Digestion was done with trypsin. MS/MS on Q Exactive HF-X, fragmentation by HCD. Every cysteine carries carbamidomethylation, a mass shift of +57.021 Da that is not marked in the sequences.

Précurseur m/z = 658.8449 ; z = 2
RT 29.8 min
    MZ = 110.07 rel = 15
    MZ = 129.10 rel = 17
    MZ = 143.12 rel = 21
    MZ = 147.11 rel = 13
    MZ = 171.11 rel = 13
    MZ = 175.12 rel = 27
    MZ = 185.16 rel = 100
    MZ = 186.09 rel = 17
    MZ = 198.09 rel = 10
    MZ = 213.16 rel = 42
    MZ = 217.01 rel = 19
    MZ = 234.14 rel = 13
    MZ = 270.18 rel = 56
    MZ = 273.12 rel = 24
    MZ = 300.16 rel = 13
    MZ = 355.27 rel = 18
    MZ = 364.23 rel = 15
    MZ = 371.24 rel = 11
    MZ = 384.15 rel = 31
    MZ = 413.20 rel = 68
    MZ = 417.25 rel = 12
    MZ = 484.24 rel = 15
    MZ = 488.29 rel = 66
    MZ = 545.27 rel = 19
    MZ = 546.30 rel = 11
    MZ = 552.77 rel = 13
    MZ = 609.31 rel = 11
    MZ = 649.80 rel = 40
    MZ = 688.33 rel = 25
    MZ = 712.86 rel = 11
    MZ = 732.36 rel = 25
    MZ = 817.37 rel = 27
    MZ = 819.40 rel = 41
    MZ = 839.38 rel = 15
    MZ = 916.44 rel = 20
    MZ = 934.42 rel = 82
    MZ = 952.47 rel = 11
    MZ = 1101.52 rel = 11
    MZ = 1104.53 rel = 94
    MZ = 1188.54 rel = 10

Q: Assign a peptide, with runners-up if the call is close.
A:
1. VIGIDSGEEK[GG]R | 99%

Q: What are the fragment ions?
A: 143.12 is internal IG-CO, 171.11 is internal IG, 175.12 is y1, 185.16 is a2, 213.16 is b2, 270.18 is b3, 417.25 is y2, 546.30 is y3, 552.77 is y9 2+, 609.31 is y10 2+, 732.36 is y5, 819.40 is y6, 934.42 is y7, 1104.53 is y9

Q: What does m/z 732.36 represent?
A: m/z 732.36 is identified as y5, representing the last 5 residues (GEEKR), charge 1+.

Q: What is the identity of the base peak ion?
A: At m/z 185.16: a2, corresponding to the first 2 residues (VI), charge 1+, minus CO.